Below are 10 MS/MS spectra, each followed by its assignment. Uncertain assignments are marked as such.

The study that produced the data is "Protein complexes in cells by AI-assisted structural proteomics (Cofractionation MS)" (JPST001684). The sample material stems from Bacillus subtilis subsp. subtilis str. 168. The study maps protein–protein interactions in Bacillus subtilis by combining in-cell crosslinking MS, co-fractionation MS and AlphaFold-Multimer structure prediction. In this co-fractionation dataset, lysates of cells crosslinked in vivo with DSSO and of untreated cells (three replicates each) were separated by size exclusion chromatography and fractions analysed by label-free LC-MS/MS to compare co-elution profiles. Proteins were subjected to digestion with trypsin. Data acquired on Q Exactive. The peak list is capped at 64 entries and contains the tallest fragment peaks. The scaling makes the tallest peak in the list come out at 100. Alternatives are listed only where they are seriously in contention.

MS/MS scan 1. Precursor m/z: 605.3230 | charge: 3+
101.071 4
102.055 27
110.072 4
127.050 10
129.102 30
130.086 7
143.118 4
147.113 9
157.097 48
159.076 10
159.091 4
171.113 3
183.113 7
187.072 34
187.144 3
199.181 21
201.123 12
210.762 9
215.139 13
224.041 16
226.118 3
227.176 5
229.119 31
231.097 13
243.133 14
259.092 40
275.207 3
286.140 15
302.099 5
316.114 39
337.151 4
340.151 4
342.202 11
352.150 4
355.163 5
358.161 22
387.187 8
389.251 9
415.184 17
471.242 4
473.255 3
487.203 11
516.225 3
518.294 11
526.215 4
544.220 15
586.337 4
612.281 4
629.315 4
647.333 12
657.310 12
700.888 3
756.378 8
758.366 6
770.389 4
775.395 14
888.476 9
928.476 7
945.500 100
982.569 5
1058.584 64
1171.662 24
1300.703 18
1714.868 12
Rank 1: no reliable match
Measured neutral mass: 1812.947 Da

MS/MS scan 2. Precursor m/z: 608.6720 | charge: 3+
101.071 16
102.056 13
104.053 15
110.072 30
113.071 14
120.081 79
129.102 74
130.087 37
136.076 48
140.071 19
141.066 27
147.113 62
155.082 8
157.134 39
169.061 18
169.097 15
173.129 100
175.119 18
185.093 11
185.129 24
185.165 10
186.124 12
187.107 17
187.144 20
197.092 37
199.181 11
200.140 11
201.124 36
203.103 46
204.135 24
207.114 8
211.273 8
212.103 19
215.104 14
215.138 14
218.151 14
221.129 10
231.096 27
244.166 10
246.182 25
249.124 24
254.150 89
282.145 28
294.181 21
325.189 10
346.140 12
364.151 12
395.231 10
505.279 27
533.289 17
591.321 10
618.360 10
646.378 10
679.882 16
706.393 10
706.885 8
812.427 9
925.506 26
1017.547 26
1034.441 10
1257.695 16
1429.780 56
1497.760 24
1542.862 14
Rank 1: N(-nh3)AIIATGSRPIELPNFK [0.75]
Measured neutral mass: 1822.994 Da
Interpreted peaks: 102.056 [immonium E], 120.081 [immonium F], 129.102 [y1-H2O], 130.087 [y1-NH3], 141.066 [a2], 147.113 [y1], 169.061 [b2], 254.150 [a3], 282.145 [b3], 294.181 [y2], 325.189 [LPN internal], 395.231 [b4], 505.279 [y4], 618.360 [y5], 679.882 [y12(2+)], 706.393 [y13-H2O(2+)], 706.885 [y13-NH3(2+)], 1257.695 [y11], 1429.780 [y13], 1542.862 [y14]

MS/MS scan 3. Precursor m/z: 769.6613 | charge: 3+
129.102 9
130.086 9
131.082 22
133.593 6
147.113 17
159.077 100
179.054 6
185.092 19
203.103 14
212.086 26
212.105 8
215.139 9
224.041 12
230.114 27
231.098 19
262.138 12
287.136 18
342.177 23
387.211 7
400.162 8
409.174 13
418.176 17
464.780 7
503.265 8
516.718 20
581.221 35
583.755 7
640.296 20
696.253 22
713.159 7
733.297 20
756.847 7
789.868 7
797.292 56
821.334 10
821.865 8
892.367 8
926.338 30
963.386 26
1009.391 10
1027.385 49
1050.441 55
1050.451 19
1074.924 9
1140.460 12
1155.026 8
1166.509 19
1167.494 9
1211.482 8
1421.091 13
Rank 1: TGAGMMDC[+71.0371]KKALTETDGDM[+15.9949]DK via the M+2 peak [0.90]
Measured neutral mass: 2305.962 Da (M+2 peak)
Interpreted peaks: 129.102 [y1-H2O], 130.086 [y1-NH3], 131.082 [a2], 147.113 [y1], 159.077 [b2], 203.103 [TE-CO internal], 212.105 [b3-H2O], 215.139 [LT internal], 230.114 [b3], 231.098 [TE internal], 262.138 [y2], 287.136 [b4], 400.162 [b5-H2O], 409.174 [y3], 418.176 [b5], 581.221 [y5], 696.253 [y6], 733.297 [y7-CH4SO], 797.292 [y7], 926.338 [y8], 963.386 [y9-CH4SO], 1009.391 [y9-H2O], 1027.385 [y9], 1140.460 [y10]

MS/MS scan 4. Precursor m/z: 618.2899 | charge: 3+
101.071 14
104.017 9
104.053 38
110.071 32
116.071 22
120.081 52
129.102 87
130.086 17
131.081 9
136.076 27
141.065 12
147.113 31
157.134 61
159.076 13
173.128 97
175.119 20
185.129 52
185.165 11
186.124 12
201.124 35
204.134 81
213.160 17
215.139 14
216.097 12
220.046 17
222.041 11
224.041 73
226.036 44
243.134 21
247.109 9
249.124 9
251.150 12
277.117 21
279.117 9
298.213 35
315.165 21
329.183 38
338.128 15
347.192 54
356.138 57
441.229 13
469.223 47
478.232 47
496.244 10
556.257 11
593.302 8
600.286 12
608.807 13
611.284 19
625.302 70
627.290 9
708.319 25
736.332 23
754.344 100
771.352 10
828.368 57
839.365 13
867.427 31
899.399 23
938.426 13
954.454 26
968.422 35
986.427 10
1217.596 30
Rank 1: MSHISTGGGASLEFME(me)GK [0.90]
PTMs: methylation on E16
Theoretical neutral mass: 1851.8495 Da
Bonds covered: 13 of 17
Measured neutral mass: 1851.848 Da
Interpreted peaks: 104.053 [immonium M], 110.071 [immonium H], 120.081 [immonium F], 129.102 [y1-H2O], 130.086 [y1-NH3], 131.081 [TG-CO internal], 141.065 [TG-H2O internal], 147.113 [y1], 159.076 [TG internal], 173.128 [IS-CO internal], 186.124 [y2-H2O], 201.124 [IS internal], 204.134 [y2], 215.139 [LE-CO internal], 216.097 [TGG internal], 243.134 [LE internal], 249.124 [EF-CO internal], 251.150 [HI internal], 277.117 [EF internal], 279.117 [FM internal], 329.183 [y3-H2O], 338.128 [b3-H2O], 347.192 [y3], 356.138 [b3], 441.229 [a4], 469.223 [b4], 478.232 [y4], 556.257 [b5], 625.302 [y5], 736.332 [y6-H2O], 754.344 [y6], 771.352 [b8], 828.368 [b9], 867.427 [y7], 899.399 [b10], 954.454 [y8], 968.422 [b11-H2O], 986.427 [b11]

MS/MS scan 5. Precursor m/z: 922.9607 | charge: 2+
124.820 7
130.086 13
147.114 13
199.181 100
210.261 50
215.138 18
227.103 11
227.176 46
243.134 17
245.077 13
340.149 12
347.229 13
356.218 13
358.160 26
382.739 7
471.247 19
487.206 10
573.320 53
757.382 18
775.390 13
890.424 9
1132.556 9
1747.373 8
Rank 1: LLEDLEELDW(ox)PESIK [0.75]
Measured neutral mass: 1843.907 Da
Interpreted peaks: 130.086 [y1-NH3], 147.114 [y1], 199.181 [a2], 215.138 [LE-CO internal], 227.103 [PE internal], 227.176 [b2], 243.134 [LE internal], 245.077 [ED internal], 340.149 [LED-H2O internal], 347.229 [y3], 356.218 [b3], 358.160 [LED internal], 471.247 [b4], 487.206 [EDLE internal], 573.320 [y5], 757.382 [y6-H2O], 775.390 [y6], 890.424 [y7], 1132.556 [y9]

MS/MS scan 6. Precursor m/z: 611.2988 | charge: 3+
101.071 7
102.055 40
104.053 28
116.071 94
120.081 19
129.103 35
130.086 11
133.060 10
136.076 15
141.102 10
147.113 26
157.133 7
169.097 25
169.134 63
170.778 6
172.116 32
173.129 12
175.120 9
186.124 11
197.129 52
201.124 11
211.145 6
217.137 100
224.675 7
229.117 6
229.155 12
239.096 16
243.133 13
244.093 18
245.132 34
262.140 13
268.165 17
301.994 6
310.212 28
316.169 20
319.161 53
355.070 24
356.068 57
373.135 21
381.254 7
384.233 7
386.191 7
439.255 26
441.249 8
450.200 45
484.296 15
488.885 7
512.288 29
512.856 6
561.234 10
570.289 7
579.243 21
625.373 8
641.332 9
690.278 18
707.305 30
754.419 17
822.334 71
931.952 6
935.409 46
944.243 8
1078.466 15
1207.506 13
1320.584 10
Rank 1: MIAPVLEE(me)LDQEMGDK [0.90]
PTMs: methylation on E8
Theoretical neutral mass: 1830.8743 Da
Bonds covered: 13 of 15
Measured neutral mass: 1830.875 Da
Interpreted peaks: 101.071 [immonium Q], 102.055 [immonium E], 104.053 [immonium M], 129.103 [y1-H2O], 130.086 [y1-NH3], 141.102 [AP-CO internal], 147.113 [y1], 169.097 [AP internal], 169.134 [PV-CO internal], 197.129 [PV internal], 201.124 [LD-CO internal], 217.137 [a2], 229.117 [LD internal], 243.133 [LE internal], 244.093 [DQ internal], 245.132 [b2], 262.140 [y2], 268.165 [APV internal], 310.212 [PVL internal], 316.169 [b3], 319.161 [y3], 373.135 [DQE internal], 386.191 [LEE(me) internal], 439.255 [PVLE internal], 450.200 [y4], 484.296 [a5], 512.288 [b5], 561.234 [y5-H2O], 579.243 [y5], 625.373 [b6], 690.278 [y6-NH3], 707.305 [y6], 754.419 [b7], 822.334 [y7], 935.409 [y8], 1078.466 [y9], 1207.506 [y10], 1320.584 [y11]

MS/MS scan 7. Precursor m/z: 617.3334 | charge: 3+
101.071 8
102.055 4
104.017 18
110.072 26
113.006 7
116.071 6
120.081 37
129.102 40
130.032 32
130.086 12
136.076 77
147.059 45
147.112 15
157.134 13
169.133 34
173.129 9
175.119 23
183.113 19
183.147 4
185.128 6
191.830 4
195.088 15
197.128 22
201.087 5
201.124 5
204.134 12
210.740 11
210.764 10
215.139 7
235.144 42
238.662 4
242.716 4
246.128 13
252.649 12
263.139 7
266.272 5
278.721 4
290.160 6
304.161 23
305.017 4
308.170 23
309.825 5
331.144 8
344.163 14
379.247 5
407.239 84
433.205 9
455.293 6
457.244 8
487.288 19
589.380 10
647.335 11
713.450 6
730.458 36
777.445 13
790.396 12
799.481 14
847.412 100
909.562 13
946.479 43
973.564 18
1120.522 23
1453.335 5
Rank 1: HGIVPIIC[+71.0371]VGE[+14.0157]TLEER [0.40]
Measured neutral mass: 1848.978 Da
Interpreted peaks: 102.055 [immonium E], 110.072 [immonium H], 175.119 [y1], 195.088 [b2], 252.649 [b5(2+)], 290.160 [b3-H2O], 304.161 [y2], 308.170 [b3], 331.144 [C[+71.0371]VG internal], 379.247 [a4], 407.239 [b4], 433.205 [y3], 647.335 [y5], 730.458 [b7], 790.396 [y6], 847.412 [y7], 946.479 [y8], 1120.522 [y9]

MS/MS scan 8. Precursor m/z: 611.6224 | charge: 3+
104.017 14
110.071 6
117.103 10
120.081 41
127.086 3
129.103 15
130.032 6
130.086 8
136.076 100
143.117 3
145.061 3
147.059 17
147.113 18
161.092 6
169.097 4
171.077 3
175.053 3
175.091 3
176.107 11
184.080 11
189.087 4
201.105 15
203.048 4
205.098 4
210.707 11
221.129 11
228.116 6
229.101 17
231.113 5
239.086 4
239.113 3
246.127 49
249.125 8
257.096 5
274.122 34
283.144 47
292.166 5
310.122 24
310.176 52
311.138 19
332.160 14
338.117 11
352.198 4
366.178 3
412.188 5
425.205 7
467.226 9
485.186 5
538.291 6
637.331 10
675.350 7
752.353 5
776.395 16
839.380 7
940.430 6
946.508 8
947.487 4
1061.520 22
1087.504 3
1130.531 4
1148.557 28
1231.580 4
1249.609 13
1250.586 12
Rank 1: VC[+71.0371]YFTSN[+0.9840]GITHIDYK [0.85]
Measured neutral mass: 1831.845 Da
Interpreted peaks: 110.071 [immonium H], 120.081 [immonium F], 129.103 [y1-H2O], 130.086 [y1-NH3], 136.076 [immonium Y], 147.113 [y1], 161.092 [TS-CO internal], 171.077 [TS-H2O internal], 189.087 [TS internal], 221.129 [FT-CO internal], 231.113 [FT-H2O internal], 239.113 [TH internal], 246.127 [a2], 249.125 [FT internal], 274.122 [b2], 283.144 [YF-CO internal], 292.166 [y2-H2O], 310.122 [C[+71.0371]Y-CO internal], 310.176 [y2], 311.138 [YF internal], 338.117 [C[+71.0371]Y internal], 352.198 [ITH internal], 366.178 [HID internal], 412.188 [YFT internal], 425.205 [y3], 467.226 [THID internal], 485.186 [C[+71.0371]YF internal], 538.291 [y4], 675.350 [y5], 776.395 [y6], 946.508 [y8], 1061.520 [y9], 1130.531 [y10-H2O], 1148.557 [y10], 1231.580 [y11-H2O], 1249.609 [y11]

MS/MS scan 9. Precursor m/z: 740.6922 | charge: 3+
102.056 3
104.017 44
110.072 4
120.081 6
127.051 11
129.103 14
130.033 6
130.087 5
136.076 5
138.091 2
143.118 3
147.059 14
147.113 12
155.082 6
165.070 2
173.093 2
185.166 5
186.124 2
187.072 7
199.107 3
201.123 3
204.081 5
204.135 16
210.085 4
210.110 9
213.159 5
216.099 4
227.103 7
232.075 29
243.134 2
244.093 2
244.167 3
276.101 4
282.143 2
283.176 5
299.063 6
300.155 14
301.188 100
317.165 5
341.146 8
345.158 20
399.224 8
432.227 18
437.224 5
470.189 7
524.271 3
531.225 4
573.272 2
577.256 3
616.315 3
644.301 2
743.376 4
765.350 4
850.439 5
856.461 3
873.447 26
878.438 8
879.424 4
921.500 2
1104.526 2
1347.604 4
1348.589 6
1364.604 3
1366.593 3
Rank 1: C(pam)GIGEIVIPENEPGSSIMPGK, carrying a sodium ion in place of a proton (+21.982 Da) at an undetermined site [0.40]
Measured neutral mass: 2219.055 Da
Interpreted peaks: 102.056 [immonium E], 129.103 [y1-H2O], 130.087 [y1-NH3], 147.059 [a1], 147.113 [y1], 155.082 [PG internal], 185.166 [IV-CO internal], 186.124 [y2-H2O], 187.072 [GE internal], 199.107 [EP-CO internal], 201.123 [SI internal], 204.081 [a2], 204.135 [y2], 213.159 [IV internal], 216.099 [NE-CO internal], 227.103 [EP internal], 232.075 [b2], 243.134 [EI internal], 244.093 [NE internal], 282.143 [IGE-H2O internal], 283.176 [y3-H2O], 300.155 [IGE internal], 301.188 [y3], 317.165 [a3], 341.146 [NEP internal], 345.158 [b3], 399.224 [GEIV internal], 432.227 [y4], 437.224 [y9(2+)], 531.225 [b5], 573.272 [PGSSIM internal], 616.315 [a6], 644.301 [b6], 743.376 [b7], 856.461 [b8], 873.447 [y9], 1104.526 [b10], 1347.604 [b12], 1364.604 [y13]

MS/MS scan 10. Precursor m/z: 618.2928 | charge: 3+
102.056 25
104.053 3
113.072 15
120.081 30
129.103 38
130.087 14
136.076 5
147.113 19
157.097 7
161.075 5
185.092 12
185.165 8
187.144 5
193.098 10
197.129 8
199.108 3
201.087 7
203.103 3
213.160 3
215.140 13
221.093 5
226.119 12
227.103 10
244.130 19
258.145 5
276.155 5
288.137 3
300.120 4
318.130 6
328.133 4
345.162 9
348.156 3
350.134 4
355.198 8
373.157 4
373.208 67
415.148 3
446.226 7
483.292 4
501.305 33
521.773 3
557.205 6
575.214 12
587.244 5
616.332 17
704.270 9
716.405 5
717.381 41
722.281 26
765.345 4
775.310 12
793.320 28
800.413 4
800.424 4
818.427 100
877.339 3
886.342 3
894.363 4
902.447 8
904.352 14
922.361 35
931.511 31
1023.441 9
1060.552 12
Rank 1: GMTTSD(-h2o)FAEITTDKPEK [0.35] / GMTT(-h2o)SDFAEITTDKPEK [0.25] / GMT(-h2o)TSDFAEITTDKPEK [0.25] / GMTTS(-h2o)DFAEITTDKPEK [0.05]
Positional isomers that this scan does not fully resolve.
Measured neutral mass: 1851.857 Da
Interpreted peaks, taking the likeliest candidate: 102.056 [immonium E], 104.053 [immonium M], 120.081 [immonium F], 129.103 [y1-H2O], 130.087 [y1-NH3], 147.113 [y1], 161.075 [a2], 185.092 [TT-H2O internal], 187.144 [IT-CO internal], 197.129 [IT-H2O internal], 199.108 [PE-CO internal], 201.087 [AE internal], 203.103 [TT internal], 215.140 [IT internal], 227.103 [PE internal], 244.130 [DK internal], 258.145 [y2-H2O], 276.155 [y2], 300.120 [TTD-H2O internal], 318.130 [TTD internal], 348.156 [FAE internal], 355.198 [y3-H2O], 373.157 [b4-H2O], 373.208 [y3], 446.226 [TTDK internal], 483.292 [y4-H2O], 501.305 [y4], 521.773 [y9-H2O(2+)], 557.205 [b6-H2O], 575.214 [b6], 616.332 [y5], 704.270 [b7-H2O], 717.381 [y6], 722.281 [b7], 775.310 [b8-H2O], 793.320 [b8], 800.413 [y7-H2O], 818.427 [y7], 894.363 [a9], 904.352 [b9-H2O], 922.361 [b9], 931.511 [y8], 1060.552 [y9]